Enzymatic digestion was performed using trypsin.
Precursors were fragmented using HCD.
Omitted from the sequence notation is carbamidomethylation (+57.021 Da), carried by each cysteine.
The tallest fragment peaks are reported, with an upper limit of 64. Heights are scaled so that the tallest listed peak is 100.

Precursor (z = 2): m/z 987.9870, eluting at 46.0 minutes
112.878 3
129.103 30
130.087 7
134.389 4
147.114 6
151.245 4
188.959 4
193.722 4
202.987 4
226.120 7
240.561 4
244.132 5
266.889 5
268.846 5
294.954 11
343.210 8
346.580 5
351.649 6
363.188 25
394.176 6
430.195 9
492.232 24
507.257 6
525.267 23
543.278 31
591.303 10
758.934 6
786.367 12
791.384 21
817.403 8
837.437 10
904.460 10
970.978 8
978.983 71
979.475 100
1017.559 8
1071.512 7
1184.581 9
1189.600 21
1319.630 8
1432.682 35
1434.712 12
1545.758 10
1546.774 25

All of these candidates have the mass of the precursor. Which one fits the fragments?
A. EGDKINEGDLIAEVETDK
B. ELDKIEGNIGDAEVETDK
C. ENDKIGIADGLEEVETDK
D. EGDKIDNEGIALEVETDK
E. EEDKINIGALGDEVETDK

A, i.e. EGDKINEGDLIAEVETDK.

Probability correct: 0.99
Ions assigned: y1-H2O 129.103 | y1-NH3 130.087 | y1 147.114 | y2-H2O 244.132 | y3 363.188 | b4 430.195 | y4 492.232 | b5-H2O 525.267 | b5 543.278 | y5 591.303 | b7 786.367 | y7 791.384 | y15^2 837.437 | y8 904.460 | parent-H2O^2 978.983 | parent-NH3^2 979.475 | y9 1017.559 | b10 1071.512 | b11 1184.581 | y11 1189.600 | y13 1432.682 | y14 1545.758